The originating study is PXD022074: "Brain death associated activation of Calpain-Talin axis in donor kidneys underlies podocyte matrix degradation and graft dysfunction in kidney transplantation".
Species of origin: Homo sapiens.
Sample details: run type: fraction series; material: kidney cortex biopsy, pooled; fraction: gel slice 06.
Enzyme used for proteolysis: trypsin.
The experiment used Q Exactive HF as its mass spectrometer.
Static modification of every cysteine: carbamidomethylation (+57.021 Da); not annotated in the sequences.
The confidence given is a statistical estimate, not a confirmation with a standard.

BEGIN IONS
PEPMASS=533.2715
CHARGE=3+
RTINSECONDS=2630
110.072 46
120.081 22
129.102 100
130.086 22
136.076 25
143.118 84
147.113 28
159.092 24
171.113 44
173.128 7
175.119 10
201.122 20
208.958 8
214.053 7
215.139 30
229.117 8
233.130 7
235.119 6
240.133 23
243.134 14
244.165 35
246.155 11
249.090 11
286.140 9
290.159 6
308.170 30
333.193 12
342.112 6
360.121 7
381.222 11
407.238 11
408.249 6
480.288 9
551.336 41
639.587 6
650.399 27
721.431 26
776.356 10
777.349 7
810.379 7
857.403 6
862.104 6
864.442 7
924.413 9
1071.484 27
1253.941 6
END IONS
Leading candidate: VAVEKFNAENYWK (99%)
Molecular formula: C75H108N18O21 | Precursor mass error: -0.6 ppm | Intensity explained: 46% | Cleavages seen: 6 of 12 | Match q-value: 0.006 | Neutral mass: 1596.793 Da | Stretches of unproven order: V1-A2, V3-K5, A8-Y11
Assignments: 120.081 [Imm-F], 129.102 [y1-H2O+], 130.086 [y1-NH3+], 136.076 [Imm-Y], 143.118 [a2+], 147.113 [y1+], 159.092 [Imm-W], 171.113 [b2+], 333.193 [y2+], 810.379 [y6+], 924.413 [y7+], 1071.484 [y8+]